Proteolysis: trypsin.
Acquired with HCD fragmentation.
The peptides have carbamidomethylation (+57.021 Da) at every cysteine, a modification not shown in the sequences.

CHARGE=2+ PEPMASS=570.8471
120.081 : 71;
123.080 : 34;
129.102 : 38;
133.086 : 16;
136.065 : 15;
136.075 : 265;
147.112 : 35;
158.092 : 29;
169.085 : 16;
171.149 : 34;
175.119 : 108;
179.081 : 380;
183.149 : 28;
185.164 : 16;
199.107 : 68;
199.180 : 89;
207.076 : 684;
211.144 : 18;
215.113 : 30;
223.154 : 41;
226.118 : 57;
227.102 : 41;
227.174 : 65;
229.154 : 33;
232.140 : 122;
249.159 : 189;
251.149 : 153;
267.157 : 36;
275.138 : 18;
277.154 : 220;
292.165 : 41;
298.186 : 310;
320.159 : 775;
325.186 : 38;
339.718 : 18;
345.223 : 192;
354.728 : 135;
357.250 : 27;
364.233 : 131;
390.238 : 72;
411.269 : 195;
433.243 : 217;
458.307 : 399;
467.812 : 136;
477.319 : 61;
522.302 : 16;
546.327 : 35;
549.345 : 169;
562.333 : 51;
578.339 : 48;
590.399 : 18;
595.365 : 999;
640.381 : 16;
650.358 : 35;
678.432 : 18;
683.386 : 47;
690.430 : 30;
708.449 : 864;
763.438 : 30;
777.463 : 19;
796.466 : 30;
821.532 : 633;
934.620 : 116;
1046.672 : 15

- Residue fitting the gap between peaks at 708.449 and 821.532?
  The gap comes to 113.083. The residue that fits is leucine or isoleucine (L/I), residue mass 113.084.

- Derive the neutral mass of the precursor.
  That works out to 1139.680 Da: (m/z − 1.00728) × 2.

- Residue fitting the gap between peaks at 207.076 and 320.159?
  That is a gap of 113.083, so it matches leucine or isoleucine (L/I) (residue mass 113.084).

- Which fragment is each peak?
  136.075 Y immonium
158.092 y1-NH3
175.119 y1
179.081 a1
199.180 int(LL-CO)
207.076 b1
215.113 y2-NH3
223.154 int(LH-CO)
227.174 int(LL)
232.140 y2
251.149 int(LH)
292.165 a2
298.186 y5^2
320.159 b2
345.223 y3
354.728 y6^2
364.233 int(LLH)
411.269 y7^2
433.243 b3
458.307 y4
467.812 y8^2
477.319 int(LLLH)
546.327 b4
562.333 precursor-NH3^2
578.339 y5-NH3
595.365 y5
683.386 b5
708.449 y6
796.466 b6
821.532 y7
934.620 y8

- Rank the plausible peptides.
  [Carbamyl]-YLLLHLLGR
Estimated probability: 0.99
Also possible: -

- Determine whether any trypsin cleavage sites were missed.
  Missed sites: 0.